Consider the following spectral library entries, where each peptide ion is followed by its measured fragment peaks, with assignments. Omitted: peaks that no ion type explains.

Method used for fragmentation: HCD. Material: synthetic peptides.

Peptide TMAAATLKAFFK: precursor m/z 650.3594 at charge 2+
115.087 5 internal-AA-CO
120.081 10 immonium F
129.102 25 y1-H2O+
130.086 9 y1-NH3+
143.081 9 internal-AA
147.113 13 y1+
173.092 2 internal-AT
175.090 4 internal-MA-CO
203.085 5 internal-MA
205.100 100 a2+
214.118 4 internal-AAA
219.113 4 internal-AF
226.118 6 internal-AAT-H2O
233.095 68 b2+
242.186 7 internal-LK
244.129 8 internal-AAT
274.122 5 internal-MAA
276.170 3 y2-H2O+
286.122 5 b3-H2O+
294.181 15 y2+
304.132 38 b3+
315.166 9 internal-AAAT
343.234 3 internal-TLK
357.160 3 b4-H2O+
357.214 5 internal-AATL
366.179 3 internal-AFF
375.170 5 b4+
414.271 7 internal-ATLK
427.760 3 y7++
428.194 2 b5-H2O+
441.249 10 y3+
446.205 2 b5+
454.272 2 y8-H2O++
463.279 5 y8++
494.275 8 y4-H2O+
498.796 5 y9++
512.287 24 y4+
529.242 2 b6-H2O+
534.316 5 y10++
640.381 19 y5+
753.466 10 y6+
854.512 15 y7+
859.468 3 b9+
907.537 2 y8-H2O+
925.550 17 y8+
996.587 13 y9+
1049.604 2 y10-H2O+
1067.625 19 y10+
Chance of being right: 0.99